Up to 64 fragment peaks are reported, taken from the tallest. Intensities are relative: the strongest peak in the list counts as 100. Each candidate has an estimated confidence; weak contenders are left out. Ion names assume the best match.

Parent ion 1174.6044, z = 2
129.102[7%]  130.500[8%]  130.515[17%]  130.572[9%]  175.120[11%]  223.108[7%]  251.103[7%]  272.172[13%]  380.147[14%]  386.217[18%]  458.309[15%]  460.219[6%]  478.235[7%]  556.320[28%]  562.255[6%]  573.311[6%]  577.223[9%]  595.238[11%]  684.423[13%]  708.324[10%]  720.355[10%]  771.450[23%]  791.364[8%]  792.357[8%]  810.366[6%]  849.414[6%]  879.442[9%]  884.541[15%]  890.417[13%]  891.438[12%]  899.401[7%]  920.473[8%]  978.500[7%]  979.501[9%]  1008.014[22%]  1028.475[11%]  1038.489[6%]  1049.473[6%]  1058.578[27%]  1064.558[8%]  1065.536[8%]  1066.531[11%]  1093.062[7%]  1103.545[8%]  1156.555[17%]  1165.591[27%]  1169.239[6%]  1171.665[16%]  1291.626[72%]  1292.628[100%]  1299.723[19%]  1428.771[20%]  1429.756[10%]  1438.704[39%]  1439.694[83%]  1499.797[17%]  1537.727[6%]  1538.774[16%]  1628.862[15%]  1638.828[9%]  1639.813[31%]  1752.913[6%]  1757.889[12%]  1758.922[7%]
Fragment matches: 175.120 y1 +R, 272.172 y2 +P, 386.217 y3 +N, 556.320 y5 +GI, 684.423 y6 +K, 771.450 y7 +S, 884.541 y8 +L, 1058.578 y9 +C[Propionamide], 1171.665 y10 +L, 1299.723 y11 +Q, 1428.771 y12 +E, 1499.797 y13 +A, 1628.862 y14 +E, 1757.889 y15 +E, 879.442 y15^2, 979.501 y17^2 +SI, 1008.014 y18^2 +G, 1064.558 y19^2 +I, 1093.062 y20^2 +G, 478.235 b5, 720.355 b7 +IE, 849.414 b8 +E, 1049.473 b10 +AE, 460.219 b5-H2O, 573.311 b6-H2O, 1165.591 prec-H2O^2
Proposed peptides:
1. YGIGSIEEAEQLC[Propionamide]LSKGINPR | 90%
Formula: C101H166N28O34S | Error: +4.3 ppm | Explained intensity: 37% | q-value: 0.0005 | Taxon: Akkermansia muciniphila | Neutral mass: 2347.194 Da | Residues the ladder does not order: G17-I18

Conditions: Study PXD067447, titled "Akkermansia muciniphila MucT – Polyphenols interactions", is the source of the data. The specimen is from Akkermansia muciniphila ATCC BAA-835. Conditions of this sample: strain: MucT (ATCC BAA-835); material: cells; medium: basal medium; treatment: vehicle control; time: 12 h. The peptides result from digestion with trypsin. Spectra were acquired by HCD fragmentation; the instrument was Orbitrap Exploris 480.